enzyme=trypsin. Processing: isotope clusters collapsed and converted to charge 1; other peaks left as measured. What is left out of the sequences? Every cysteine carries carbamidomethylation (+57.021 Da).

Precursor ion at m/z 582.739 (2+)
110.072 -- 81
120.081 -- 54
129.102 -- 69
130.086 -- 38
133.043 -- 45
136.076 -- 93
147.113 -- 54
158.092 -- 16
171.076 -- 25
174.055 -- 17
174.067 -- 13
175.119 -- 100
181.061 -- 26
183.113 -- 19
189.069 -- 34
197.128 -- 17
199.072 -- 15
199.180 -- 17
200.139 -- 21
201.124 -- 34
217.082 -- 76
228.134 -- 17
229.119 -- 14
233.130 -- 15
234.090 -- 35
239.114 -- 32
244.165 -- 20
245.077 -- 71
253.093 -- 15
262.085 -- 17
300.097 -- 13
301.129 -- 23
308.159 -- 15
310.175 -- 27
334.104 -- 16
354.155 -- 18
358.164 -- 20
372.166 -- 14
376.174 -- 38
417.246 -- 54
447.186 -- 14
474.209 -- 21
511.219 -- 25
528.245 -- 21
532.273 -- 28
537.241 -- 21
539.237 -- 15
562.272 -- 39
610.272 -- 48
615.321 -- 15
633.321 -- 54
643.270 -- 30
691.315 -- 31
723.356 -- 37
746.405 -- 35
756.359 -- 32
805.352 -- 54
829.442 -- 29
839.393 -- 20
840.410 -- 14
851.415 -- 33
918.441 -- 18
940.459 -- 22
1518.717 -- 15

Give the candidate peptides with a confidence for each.
CTM(ox)LDW(diox)YK
Estimated confidence: probable, 90%

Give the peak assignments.
129.102,y1-18
130.086,y1-17
133.043,a1
136.076,Imm-Y
147.113,y1
234.090,a2
262.085,b2
310.175,y2
447.186,internal LDW(diox)
511.219,y3-17
528.245,y3
643.270,y4
756.359,y5
839.393,y6-64

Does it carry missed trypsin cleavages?
Missed sites: 0.